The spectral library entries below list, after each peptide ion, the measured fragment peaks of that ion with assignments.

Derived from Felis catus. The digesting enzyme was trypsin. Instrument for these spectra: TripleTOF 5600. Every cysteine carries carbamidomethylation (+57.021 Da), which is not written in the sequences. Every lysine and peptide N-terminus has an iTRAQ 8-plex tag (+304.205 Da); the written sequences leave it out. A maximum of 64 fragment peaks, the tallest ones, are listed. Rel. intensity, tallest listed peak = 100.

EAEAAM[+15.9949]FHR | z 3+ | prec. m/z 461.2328
110.071 17 Imm-H
130.054 11
143.106 13
145.106 18
153.108 27
157.095 19
158.080 48
159.095 18
160.086 38
161.107 33
162.094 65
163.097 100
175.118 37 y1
201.181 46
203.182 15
205.187 13
219.192 16
223.202 14
285.139 15
295.164 13
305.214 16 tag ion
310.157 8
323.227 22
370.172 8
398.213 11
406.256 15 a1
419.260 10
422.244 9
424.232 10
434.249 69 b1
434.277 10
449.197 8
451.319 20
452.285 8
459.248 38 y3
459.303 10
469.233 10
476.283 8
477.288 11 a2
478.249 8
485.298 8
505.289 34 b2
542.284 23 y4-CH4SO
603.360 10
606.326 16
607.307 12
613.300 15
613.336 17
616.338 8
621.368 8
623.348 13
634.312 10
634.340 37 b3
634.372 10
684.346 21
684.395 10
685.367 12
705.367 14 b4
745.416 6
748.382 6
776.408 8 b5
796.405 8
813.394 11 y7-CH4SO
853.566 8
Confidence in the match: 99%

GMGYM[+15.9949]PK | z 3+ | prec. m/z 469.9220
104.053 3 Imm-M
129.101 4
136.074 63 Imm-Y
139.085 4
141.094 3
143.105 7
145.106 11
147.109 5
153.106 5
158.077 7
159.094 3
160.085 11
161.111 8
162.093 15
188.099 3
193.096 4
201.105 4
201.183 19
203.183 8
205.189 9
215.122 5
219.191 11
221.195 8
223.197 3
223.210 3
230.079 3
233.134 3
278.114 4
284.178 3
303.201 3
305.209 8
330.181 3
362.232 42 b1
362.260 4
451.301 9
451.321 23 y1
461.288 3
465.266 6
465.283 9 a2
483.288 3
493.253 6
493.275 21 b2
493.295 5
497.300 4
522.294 7 a3
548.365 44
548.369 5 y2
548.399 3
549.299 5
550.293 100 b3
551.310 7
570.348 3
572.346 3
631.409 4 y3-CH4SO
674.366 4
685.359 31 a4
685.393 6
686.385 5
712.359 3
713.344 17
713.367 19 b4
713.387 9
732.428 5
1097.709 5
Confidence in the match: 98%

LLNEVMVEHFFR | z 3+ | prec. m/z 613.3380
102.055 13 Imm-E
104.052 14 Imm-M
110.072 36 Imm-H
141.098 15
143.104 13
145.107 15
149.116 20
158.098 14
175.118 34 y1
201.186 17
203.120 17
205.190 15
216.099 12
219.196 14
221.105 12
226.085 14
244.097 16
249.102 19
257.140 22
267.108 18 internal EH
285.141 16
305.210 35
322.179 14
322.195 12
343.161 12 internal NEV
366.180 17 internal VEH
390.309 22 a1
414.173 13
414.194 14
417.300 14
418.290 93 b1
418.304 67
419.270 12
446.333 17
452.246 15
469.264 38 y3
497.234 13
531.372 69 b2
531.392 44
589.282 23 y4-NH3
606.319 72 y4
617.409 11
644.299 14
645.425 100 b3
717.338 16 y5-H2O
735.347 17
735.366 68 y5
736.360 22
746.478 30 a4
774.447 58
774.474 61 b4
774.496 16
834.409 23
834.437 49 y6
834.472 17
873.534 26 b5
873.566 14
965.423 21
965.460 47 y7
965.499 38
965.522 24
1004.575 15 b6
1064.552 19 y8
1307.636 16 y10
Confidence in the match: 99%

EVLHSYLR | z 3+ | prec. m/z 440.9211
110.072 61 Imm-H
112.080 5
136.075 12 Imm-Y
139.086 6
141.092 6
143.108 11
145.113 6
149.114 5
153.108 13
158.090 6 y1-NH3
159.091 5
159.105 5
160.087 5
161.112 5
162.094 9
163.096 7
166.061 4
175.119 24 y1
181.099 4
188.152 5
201.184 12
203.182 6
219.197 10
221.196 5
223.110 11 internal SY-CO
223.201 5
225.096 13
251.103 14 internal SY
251.152 8 internal LH
271.173 10 y2-NH3
304.218 6
305.207 11
338.184 7 y5^2+
352.143 4
370.163 6
376.249 5
388.163 5 internal HSY
388.250 7
406.257 14 a1
418.281 7
418.298 8
433.250 7
434.235 40 y3-NH3
434.254 100 b1
451.254 5
451.268 5 y3
451.284 5
451.321 6
487.322 4
505.322 14 a2
505.342 5
508.334 5
522.353 4
531.384 7
533.292 5
533.322 29 b2
538.300 57 y4
548.283 5
602.404 5
646.398 10 b3
658.340 6 y5-NH3
675.356 17 y5
675.388 7
788.446 6 y6
Confidence in the match: 99%

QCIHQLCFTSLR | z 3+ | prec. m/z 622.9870
110.071 100 Imm-H
133.043 16 Imm-C(cam)
136.075 47
139.087 14
141.095 14
143.109 11
145.103 36
149.114 14
158.089 11 y1-NH3
159.109 11
162.094 14
163.100 15
175.116 45 y1
183.148 14
201.120 14
201.182 44
203.180 29
205.191 19
219.194 26
221.195 17
223.201 15
229.120 12
266.124 13
271.180 13 y2-NH3
288.201 21 y2
288.215 11
305.207 27 tag ion
323.220 21
404.271 23
418.304 12
433.249 14
433.265 39 b1
436.247 21
436.266 19
442.279 18
451.325 29
456.279 11
476.293 15
502.293 23
509.302 16
534.338 11
543.316 12
565.312 14 a2
593.291 57 b2
593.320 11
649.372 17
678.388 23 a3
686.337 12
706.368 17
706.396 23 b3
783.366 38 y6
783.400 18
817.366 13
843.437 14 b4
860.482 15
878.435 12 y7-H2O
896.451 32 y7
897.483 13
1006.547 16
1024.504 16 y8
1024.546 19
1025.531 15
1183.532 12
1561.827 17
Confidence in the match: 99%